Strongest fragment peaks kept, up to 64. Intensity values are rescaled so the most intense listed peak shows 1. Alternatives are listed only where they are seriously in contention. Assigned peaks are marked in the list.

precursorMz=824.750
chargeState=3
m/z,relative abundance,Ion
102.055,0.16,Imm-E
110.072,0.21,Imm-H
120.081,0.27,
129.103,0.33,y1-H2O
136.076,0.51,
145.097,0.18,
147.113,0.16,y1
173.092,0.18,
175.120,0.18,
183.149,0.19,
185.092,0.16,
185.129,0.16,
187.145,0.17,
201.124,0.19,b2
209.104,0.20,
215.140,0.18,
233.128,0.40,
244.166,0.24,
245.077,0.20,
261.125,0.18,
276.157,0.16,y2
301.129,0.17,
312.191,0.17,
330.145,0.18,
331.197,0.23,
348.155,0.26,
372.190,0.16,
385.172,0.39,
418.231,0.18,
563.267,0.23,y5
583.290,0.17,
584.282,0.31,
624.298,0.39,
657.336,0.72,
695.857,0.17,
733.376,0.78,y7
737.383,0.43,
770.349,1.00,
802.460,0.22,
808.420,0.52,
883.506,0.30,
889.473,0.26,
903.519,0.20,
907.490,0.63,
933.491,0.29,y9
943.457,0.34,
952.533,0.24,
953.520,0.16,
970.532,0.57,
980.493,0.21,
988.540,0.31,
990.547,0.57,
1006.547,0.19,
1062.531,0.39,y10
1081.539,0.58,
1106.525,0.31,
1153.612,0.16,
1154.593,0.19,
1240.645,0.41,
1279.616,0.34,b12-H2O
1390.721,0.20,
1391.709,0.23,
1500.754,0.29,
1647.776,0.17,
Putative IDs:
#1 LSSIAHEDITETLESLGITADEK (confidence 90%)
Calculated mass: 2471.2279 Da; Explained intensity: 17%; Bond coverage: 7 of 22; Residues whose order the peaks leave open: L1-S2, S3-L13, S15-L16, G17-I18, T19-D21
Probable co-eluting peptide: AHVEFGEPITPSAEVVALFNTDK [z=3] - 209.104: b2 | 584.282: b5 | 624.298: y5 | 737.383: y6 | 770.349: b7 | 808.420: y7 | 907.490: y8 | 1081.539: b10 | 1390.721: y13

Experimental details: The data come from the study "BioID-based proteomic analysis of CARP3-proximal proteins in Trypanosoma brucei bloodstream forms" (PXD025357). The sample material stems from Trypanosoma brucei. Sample conditions: material: cells; time: bloodstream form. Digestion was done with trypsin. Instrument: Q Exactive. Multiply charged fragments may be listed at their singly charged m/z, since the data were charge-deconvoluted.